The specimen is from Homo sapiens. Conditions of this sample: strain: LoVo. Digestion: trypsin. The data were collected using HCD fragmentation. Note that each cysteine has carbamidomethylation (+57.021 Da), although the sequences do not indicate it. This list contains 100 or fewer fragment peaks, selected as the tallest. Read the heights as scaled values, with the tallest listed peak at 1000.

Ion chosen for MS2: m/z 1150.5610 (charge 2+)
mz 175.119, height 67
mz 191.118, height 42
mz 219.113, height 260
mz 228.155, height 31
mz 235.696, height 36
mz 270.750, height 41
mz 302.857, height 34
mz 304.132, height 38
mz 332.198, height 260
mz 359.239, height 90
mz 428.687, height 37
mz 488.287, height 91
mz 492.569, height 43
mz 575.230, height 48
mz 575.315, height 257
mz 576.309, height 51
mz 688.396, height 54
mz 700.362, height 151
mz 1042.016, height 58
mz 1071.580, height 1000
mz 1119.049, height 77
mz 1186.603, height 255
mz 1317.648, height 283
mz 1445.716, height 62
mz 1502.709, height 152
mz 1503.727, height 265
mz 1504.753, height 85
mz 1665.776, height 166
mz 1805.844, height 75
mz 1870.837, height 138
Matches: {"AFLVGM[Oxidation]YGQMDPSAQISEALR": "99%"}
Mods: oxidation on M6 | Elemental formula: C100H158N26O32S2 | Calculated monoisotopic mass: 2299.0977 Da | Bonds covered: 13 of 20 | Protein: Integrator complex subunit 1 (INTS1, Q8N201) | Species: Homo sapiens | Precursor neutral mass: 2299.107 Da
Annotation: 175.119 (y1); 191.118 (a2); 219.113 (b2); 304.132 (int(VGM[Oxidation])); 332.198 (b3); 359.239 (y3); 488.287 (b5); 575.315 (y5); 688.396 (y6); 1071.580 (y10); 1186.603 (y11); 1317.648 (y12); 1445.716 (y13); 1502.709 (y14); 1665.776 (y15); 1805.844 (y17-CH4SO)